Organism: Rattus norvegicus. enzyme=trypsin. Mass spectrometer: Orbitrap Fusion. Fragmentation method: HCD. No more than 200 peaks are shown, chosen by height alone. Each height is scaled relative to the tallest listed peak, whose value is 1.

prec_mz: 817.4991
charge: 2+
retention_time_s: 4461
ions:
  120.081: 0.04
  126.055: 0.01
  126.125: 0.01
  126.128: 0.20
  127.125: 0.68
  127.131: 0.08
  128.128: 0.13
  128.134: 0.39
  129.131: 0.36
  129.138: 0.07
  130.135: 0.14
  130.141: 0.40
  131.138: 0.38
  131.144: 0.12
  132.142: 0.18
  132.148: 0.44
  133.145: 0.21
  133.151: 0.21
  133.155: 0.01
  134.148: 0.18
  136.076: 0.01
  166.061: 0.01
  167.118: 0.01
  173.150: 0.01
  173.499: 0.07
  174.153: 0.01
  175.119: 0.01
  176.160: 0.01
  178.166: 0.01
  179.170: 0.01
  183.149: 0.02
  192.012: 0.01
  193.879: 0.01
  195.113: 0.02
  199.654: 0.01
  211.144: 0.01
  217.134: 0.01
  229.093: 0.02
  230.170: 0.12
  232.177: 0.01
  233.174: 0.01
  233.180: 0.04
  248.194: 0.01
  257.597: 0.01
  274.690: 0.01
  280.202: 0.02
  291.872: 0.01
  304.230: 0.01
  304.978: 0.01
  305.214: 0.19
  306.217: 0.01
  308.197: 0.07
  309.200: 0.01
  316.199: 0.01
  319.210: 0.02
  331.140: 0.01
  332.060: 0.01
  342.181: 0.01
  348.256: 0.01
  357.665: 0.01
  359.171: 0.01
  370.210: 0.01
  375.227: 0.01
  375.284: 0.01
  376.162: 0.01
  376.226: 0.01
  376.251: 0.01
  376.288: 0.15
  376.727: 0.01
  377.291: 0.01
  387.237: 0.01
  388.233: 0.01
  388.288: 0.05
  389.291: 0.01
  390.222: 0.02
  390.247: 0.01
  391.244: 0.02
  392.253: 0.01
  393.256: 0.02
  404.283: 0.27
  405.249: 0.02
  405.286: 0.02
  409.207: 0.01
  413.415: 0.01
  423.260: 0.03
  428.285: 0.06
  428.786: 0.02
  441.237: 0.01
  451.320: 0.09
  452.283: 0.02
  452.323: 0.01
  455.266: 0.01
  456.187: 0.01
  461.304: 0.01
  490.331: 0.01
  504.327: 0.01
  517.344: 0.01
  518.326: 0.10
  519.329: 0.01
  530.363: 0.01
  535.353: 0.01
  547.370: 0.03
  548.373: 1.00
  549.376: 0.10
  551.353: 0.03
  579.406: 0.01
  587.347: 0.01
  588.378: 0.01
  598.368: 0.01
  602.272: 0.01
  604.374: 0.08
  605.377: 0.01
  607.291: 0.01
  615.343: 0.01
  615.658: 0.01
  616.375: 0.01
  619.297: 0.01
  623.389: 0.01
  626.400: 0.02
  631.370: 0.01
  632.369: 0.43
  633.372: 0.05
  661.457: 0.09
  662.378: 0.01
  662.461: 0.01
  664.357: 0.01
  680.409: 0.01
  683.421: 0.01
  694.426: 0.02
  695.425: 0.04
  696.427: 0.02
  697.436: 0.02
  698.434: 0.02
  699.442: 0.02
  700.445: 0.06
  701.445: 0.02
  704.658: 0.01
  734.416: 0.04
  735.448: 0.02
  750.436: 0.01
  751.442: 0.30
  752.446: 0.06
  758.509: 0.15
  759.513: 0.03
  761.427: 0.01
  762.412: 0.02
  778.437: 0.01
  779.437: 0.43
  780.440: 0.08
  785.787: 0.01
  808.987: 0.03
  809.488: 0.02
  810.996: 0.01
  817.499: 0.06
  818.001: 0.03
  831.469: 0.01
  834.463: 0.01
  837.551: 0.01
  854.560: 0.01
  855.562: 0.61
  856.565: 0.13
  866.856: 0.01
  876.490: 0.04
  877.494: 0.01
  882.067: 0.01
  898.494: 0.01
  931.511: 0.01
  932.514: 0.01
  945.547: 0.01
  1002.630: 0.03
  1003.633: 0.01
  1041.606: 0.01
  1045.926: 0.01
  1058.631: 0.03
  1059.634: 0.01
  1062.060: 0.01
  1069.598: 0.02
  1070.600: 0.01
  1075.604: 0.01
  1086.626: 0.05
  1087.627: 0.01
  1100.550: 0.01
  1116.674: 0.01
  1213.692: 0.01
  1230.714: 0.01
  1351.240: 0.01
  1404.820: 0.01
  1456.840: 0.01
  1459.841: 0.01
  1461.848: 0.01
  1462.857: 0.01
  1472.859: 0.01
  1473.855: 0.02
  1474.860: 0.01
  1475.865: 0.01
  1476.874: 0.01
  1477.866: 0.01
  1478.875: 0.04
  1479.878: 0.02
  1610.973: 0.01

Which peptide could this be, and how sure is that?
  [TMTpro]-VNNFPPLPK[TMTpro] - 0.99

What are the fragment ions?
- y1, 451.320
- y2, 548.373
- y3, 661.457
- y4, 758.509
- y5, 855.562
- y5++, 428.285
- y6, 1002.630
- y7, 1116.674
- y8, 1230.714
- b1, 404.283
- b2, 518.326
- b3, 632.369
- b4, 779.437
- b5, 876.490
- b7, 1086.626
- y2-H2O, 530.363
- y8-NH3, 1213.692
- b3-NH3, 615.343
- b4-H2O, 761.427
- b4-NH3, 762.412
- b7-NH3, 1069.598
- a1, 376.288
- a2, 490.331
- a3, 604.374
- a4, 751.442
- a7, 1058.631
- prec-NH3++, 808.987
- prec++, 817.499
- internal PP-CO, 167.118
- internal PL-CO, 183.149
- internal PP, 195.113
- internal PL, 211.144
- internal NN, 229.093
- internal PPL, 308.197
- internal FPP, 342.181
- internal NFP, 359.171
- internal NNF, 376.162
- internal PPLP, 405.249
- internal FPPL, 455.266
- F immonium, 120.081
- whole tag, 305.214
- reporter ion, 126.125
- reporter ion, 126.128
- reporter ion, 127.125
- reporter ion, 127.131
- reporter ion, 128.128
- reporter ion, 128.134
- reporter ion, 129.131
- reporter ion, 129.138
- reporter ion, 130.135
- reporter ion, 130.141
- reporter ion, 131.138
- reporter ion, 131.144
- reporter ion, 132.142
- reporter ion, 132.148
- reporter ion, 133.145
- reporter ion, 133.151
- reporter ion, 133.155
- reporter ion, 134.148
- whole tag 13C, 306.217
- internal PPL 13C, 309.200
- a1 13C, 377.291
- b1 13C, 405.286
- y5++ 13C, 428.786
- y1 13C, 452.323
- b2 13C, 519.329
- y2 13C, 549.376
- a3 13C, 605.377
- b3 13C, 633.372
- y3 13C, 662.461
- a4 13C, 752.446
- y4 13C, 759.513
- b4 13C, 780.440
- prec-NH3++ 13C, 809.488
- prec++ 13C, 818.001
- y5 13C, 856.565
- b5 13C, 877.494
- y6 13C, 1003.633
- a7 13C, 1059.634
- b7-NH3 13C, 1070.600
- b7 13C, 1087.627

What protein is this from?
Secretory carrier-associated membrane protein 5 (Scamp5, Q9JKE3), residues 5 to 13.

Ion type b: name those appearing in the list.
b1, b2, b3, b4, b5 and b7.